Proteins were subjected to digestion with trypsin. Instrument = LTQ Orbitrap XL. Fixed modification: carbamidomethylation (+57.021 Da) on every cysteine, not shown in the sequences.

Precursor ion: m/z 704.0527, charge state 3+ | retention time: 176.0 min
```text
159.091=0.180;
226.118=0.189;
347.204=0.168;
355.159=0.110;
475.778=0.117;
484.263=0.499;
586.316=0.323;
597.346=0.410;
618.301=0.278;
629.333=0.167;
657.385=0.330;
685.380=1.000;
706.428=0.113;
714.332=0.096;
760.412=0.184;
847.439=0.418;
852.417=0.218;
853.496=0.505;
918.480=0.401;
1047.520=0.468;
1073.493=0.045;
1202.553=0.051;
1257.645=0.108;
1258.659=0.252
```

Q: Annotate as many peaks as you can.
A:
y3: 347.204
y4: 484.263
y5: 597.346
y6: 760.412
y7: 847.439
y8: 918.480
y9: 1047.520
y11: 1257.645
y11++: 629.333
b6: 706.428
b7: 853.496
b8++: 475.778

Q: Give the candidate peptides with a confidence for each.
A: LLTHLQFPLEASYLHATR
Confidence: very high

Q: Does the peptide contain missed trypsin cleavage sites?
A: No.

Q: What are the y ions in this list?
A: y3, y4, y5, y6, y7, y8, y9 and y11.